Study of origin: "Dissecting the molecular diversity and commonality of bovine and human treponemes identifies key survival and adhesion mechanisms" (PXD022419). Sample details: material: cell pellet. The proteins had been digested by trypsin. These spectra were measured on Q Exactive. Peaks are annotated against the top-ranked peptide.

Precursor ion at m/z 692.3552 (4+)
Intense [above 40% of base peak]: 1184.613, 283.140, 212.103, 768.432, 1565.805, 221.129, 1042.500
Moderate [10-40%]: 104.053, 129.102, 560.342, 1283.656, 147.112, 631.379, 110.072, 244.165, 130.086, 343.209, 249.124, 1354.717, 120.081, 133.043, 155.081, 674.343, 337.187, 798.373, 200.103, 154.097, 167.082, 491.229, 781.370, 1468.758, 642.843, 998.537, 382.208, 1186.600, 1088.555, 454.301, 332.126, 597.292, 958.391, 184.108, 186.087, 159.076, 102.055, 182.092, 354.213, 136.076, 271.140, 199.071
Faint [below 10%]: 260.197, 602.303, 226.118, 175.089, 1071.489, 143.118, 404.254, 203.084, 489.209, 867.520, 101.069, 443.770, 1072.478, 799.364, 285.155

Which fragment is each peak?
147.112 (y1 +K), 260.197 (y2 +I), 404.254 (y4 +GS), 560.342 (y6 +GV), 631.379 (y7 +A), 768.432 (y8 +H), 867.520 (y9 +V), 998.537 (y10 +M), 1184.613 (y12 +GE), 1283.656 (y13 +V), 1354.717 (y14 +A), 1468.758 (y15 +N), 1565.805 (y16 +P), 200.103 (b2 +QA), 271.140 (b3 +A), 129.102 (y1-H2O), 130.086 (y1-NH3), 182.092 (b2-H2O), 597.292 (b6-H2O), 798.373 (b8-NH3), 958.391 (b9-NH3), 1071.489 (b10-NH3), 101.069 (a1), 159.076 (int AS), 184.108 (int PN-CO), 186.087 (int NA), 212.103 (int PN), 283.140 (int PNA), 285.155 (int NAV), 382.208 (int PNAV), 489.209 (int KAEC(+57.02)), 102.055 (immonium E), 104.053 (immonium M), 110.072 (immonium H), 133.043 (immonium C(cam))

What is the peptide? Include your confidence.
QAASEKAEC(+57.02)LLPNAVGEMVHAGVGSIK
Match probability: 99%
Could also be: none

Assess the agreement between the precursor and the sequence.
Theory gives m/z 692.3533; the error is then +2.8 ppm.

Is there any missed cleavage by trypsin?
Cleavage was missed after K6, for a total of 1.